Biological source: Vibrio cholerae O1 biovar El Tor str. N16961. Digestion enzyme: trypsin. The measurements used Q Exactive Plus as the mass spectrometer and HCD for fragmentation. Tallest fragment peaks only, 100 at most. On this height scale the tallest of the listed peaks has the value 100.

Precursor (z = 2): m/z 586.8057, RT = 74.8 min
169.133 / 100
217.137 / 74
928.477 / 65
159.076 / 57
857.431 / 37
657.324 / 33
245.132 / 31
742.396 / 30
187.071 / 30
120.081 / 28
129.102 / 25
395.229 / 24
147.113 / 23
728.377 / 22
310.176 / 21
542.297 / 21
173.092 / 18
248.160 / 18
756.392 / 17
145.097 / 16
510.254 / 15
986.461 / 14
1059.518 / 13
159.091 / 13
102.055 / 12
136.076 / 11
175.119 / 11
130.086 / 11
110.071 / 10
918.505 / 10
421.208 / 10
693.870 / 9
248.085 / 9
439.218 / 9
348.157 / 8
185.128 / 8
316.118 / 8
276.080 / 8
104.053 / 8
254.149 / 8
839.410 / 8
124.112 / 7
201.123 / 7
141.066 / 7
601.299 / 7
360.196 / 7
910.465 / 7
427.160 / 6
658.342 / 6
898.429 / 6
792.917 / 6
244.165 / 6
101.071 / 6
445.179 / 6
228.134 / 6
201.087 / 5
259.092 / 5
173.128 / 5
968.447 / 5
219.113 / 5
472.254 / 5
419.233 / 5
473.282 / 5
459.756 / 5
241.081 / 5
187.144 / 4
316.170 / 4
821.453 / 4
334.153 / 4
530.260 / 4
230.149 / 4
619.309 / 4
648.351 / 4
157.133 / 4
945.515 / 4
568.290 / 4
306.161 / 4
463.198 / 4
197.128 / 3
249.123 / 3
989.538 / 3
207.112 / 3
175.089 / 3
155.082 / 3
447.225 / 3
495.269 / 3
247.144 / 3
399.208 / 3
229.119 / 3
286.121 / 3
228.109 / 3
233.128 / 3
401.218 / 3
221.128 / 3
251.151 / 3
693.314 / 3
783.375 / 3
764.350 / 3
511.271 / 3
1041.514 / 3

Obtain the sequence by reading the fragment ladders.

The neutral mass calculated from the precursor m/z 586.8057 and charge 2+ is 1171.597 Da.

From a start of water plus a proton (19.018), the y ions read from the C-terminal end:
y1 147.113: +128.095 = K
y2 310.176: +163.063 = Y
y3 439.218: +129.042 = E
y4 510.254: +71.036 = A
y5 657.324: +147.070 = F
y6 756.392: +99.068 = V
y8 928.477: +172.085 = a gap that may be A + T (this step gives no order)
y9 1059.518: +131.041 = M
How far from the last y ion to MH+? 113.09 = L/I

The b ions, taken from the N-terminus, build up from a proton (1.007):
b2 245.132: +244.125 = a gap that may be F + P, or L/I + M (this step gives no order)
b3 316.170: +71.038 = A

Across the two ladders, b 316.170 to the complement of y 756.392: 101.05 = T

The peptide matched here is LMATVFAEYK; its mass is calculated as 1171.595 Da. Caveat: nothing in these steps tells L from I.

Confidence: secure, 99%
What each peak is: E immonium at 102.06, M immonium at 104.05, F immonium at 120.08, y1-H2O+ at 129.10, y1-NH3+ at 130.09, Y immonium at 136.08, y1+ at 147.11, a2+ at 217.14, b2+ at 245.13, y2+ at 310.18, b3+ at 316.17, int(FAE) at 348.16, b4-H2O+ at 399.21, y3-H2O+ at 421.21, y3+ at 439.22, int(VFAE) at 447.23, y4+ at 510.25, y9++ at 530.26, y5+ at 657.32, y6+ at 756.39, y8-H2O+ at 910.47, y8+ at 928.48, y9-H2O+ at 1041.51, y9+ at 1059.52